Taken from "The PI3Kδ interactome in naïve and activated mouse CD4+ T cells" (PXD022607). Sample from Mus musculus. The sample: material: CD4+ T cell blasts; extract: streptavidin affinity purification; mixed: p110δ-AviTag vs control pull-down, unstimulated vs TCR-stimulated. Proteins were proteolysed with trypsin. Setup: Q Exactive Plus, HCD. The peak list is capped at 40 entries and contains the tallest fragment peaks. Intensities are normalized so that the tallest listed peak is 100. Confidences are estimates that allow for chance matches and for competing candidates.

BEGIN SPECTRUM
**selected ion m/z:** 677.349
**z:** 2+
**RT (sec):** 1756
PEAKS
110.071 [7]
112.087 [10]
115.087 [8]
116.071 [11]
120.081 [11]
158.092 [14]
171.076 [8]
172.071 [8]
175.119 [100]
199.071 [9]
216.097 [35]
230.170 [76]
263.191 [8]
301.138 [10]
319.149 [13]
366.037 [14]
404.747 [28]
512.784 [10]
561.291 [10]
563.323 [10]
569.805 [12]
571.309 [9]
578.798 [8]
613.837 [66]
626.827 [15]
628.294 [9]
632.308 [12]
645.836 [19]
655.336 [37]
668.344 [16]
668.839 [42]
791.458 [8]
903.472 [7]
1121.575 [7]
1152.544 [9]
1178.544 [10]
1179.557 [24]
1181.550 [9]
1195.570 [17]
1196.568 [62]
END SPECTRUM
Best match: TNNSEK(tmt)FER
Confidence: 99%
Next best: none in contention
Mods: a TMT 6/10/11-plex tag on K6 | Theoretical neutral mass: 1352.6887 Da | Intensity explained: 51% | Backbone bonds with an ion: 6 of 8 | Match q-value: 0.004 | Neutral mass: 1352.683 Da | Stretches of unproven order: S4-E5, F7-E8
What each peak is: R-NH3 immonium = 112.087, F immonium = 120.081, y1-NH3+ = 158.092, y1+ = 175.119, b2-NH3+ = 199.071, b2+ = 216.097, whole tag = 230.170, y4++ = 404.747, y6++ = 512.784, y7-NH3++ = 561.291, y7++ = 569.805, y8++ = 626.827, prec-H2O++ = 668.344, prec-NH3++ = 668.839, y4-NH3+ = 791.458, b6+ = 903.472, y7-NH3+ = 1121.575